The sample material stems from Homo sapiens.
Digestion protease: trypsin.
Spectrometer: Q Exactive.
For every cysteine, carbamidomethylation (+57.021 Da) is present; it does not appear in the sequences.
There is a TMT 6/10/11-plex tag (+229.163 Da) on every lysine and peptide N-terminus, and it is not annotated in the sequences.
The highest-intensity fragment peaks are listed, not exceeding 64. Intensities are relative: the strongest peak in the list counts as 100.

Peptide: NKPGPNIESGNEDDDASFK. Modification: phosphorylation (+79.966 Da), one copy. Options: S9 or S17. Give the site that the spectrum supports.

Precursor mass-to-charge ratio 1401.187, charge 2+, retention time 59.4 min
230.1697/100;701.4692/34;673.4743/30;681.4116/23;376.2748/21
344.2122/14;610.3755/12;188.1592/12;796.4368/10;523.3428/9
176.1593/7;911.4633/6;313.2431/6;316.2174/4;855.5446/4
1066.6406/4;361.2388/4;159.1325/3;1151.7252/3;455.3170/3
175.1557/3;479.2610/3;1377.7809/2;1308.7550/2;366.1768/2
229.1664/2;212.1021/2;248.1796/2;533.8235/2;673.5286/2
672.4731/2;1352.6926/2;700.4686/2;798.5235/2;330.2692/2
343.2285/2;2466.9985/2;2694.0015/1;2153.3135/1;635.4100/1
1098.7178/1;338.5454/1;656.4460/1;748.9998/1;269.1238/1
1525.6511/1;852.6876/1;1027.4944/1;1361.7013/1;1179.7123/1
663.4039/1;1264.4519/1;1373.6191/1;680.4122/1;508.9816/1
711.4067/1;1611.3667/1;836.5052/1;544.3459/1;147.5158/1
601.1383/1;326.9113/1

Site assignment: S9 (NKPGPNIES[+79.9663]GNEDDDASFK). The assignment to S9 agrees with y3 at 610.3755, y4 at 681.4116 and y5 at 796.4368, while the assignment to S17 does not.

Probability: 99%
Ion assignments:
- 376.2748: y1 +K
- 523.3428: y2 +F
- 610.3755: y3 +S
- 681.4116: y4 +A
- 796.4368: y5 +D
- 911.4633: y6 +D
- 344.2122: b1 +N
- 701.4692: b2 +K
- 798.5235: b3 +P
- 855.5446: b4 +G
- 1066.6406: b6 +PN
- 1179.7123: b7 +I
- 1308.7550: b8 +E
- 663.4039: y4-H2O
- 1377.7809: b9-H3PO4
- 316.2174: a1
- 673.4743: a2
- 1151.7252: a7
- 212.1021: PN internal
- 269.1238: GPN internal
- 366.1768: PGPN internal
- 455.3170: KP internal
- 479.2610: PGPNI internal
- 230.1697: whole tag